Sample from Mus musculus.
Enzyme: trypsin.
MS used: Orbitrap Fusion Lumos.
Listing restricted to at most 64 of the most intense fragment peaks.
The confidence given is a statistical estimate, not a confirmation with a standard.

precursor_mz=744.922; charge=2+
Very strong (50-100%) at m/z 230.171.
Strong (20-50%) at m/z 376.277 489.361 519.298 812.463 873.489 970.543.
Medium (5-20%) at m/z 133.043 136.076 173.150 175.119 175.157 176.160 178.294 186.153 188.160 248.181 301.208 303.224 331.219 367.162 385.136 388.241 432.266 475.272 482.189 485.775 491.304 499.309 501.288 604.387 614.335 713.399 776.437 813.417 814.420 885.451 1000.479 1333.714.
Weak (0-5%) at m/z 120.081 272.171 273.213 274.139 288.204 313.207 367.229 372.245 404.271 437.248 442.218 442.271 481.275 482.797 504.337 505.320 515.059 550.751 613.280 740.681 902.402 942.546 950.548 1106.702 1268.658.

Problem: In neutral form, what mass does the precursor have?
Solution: Computed: 1487.829 Da. Method: (m/z − 1.00728) × 2.

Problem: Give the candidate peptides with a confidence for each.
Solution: {"[TMT6plex]-TTSPPGDDIK[TMT6plex]": "99%"}

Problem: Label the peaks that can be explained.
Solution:
tag ion	230.171
y1	376.277
y2	489.361
y7	970.543
b3	519.298
y6	873.489
b1	331.219
y3	604.387
int(PPGDD)	482.189
b5	713.399
b2	432.266
y7++	485.775
a3	491.304
a1	303.224
b3-H2O	501.288
b8	1000.479
y5	776.437
int(PPGD)	367.162
int(PGDD)	385.136
b7	885.451
y6++	437.248
a2	404.271

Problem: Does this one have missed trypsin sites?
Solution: Zero missed sites.

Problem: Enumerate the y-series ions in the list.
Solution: y1, y2, y3, y5, y6 and y7.

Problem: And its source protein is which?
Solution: Dedicator of cytokinesis protein 1 (Dock1, Q8BUR4), residues 1386 to 1395.

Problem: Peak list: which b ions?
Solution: b1, b2, b3, b5, b7 and b8.